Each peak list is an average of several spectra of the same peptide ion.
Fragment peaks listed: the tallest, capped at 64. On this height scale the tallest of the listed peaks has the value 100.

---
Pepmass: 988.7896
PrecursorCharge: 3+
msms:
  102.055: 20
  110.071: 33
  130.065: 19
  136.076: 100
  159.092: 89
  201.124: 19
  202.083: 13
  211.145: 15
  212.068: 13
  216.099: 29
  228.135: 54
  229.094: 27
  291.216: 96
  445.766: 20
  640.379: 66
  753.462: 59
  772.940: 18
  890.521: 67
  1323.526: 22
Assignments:
  291.216 y1 +K[+144.1021]
  640.379 y4 +TTF
  753.462 y5 +L
  890.521 y6 +H
  445.766 y6++
  1323.526 b10-H3PO4
  202.083 internal SN
  216.099 internal NT
  228.135 internal NL
  102.055 immonium E
  110.071 immonium H
  136.076 immonium Y
  159.092 immonium W
Shortlist:
1) [+144.1021]-GYS[+79.9663]DDENTWEPESNLIHLTTFK[+144.1021] (prob. 50%)
2) [+144.1021]-GYSDDENT[+79.9663]WEPESNLIHLTTFK[+144.1021] (prob. 5%)
3) another sequence or form (prob. 45%)
Too few site-determining ions to place the modification firmly.

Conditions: The sample was prepared from Plasmodium falciparum. Fragmented using HCD.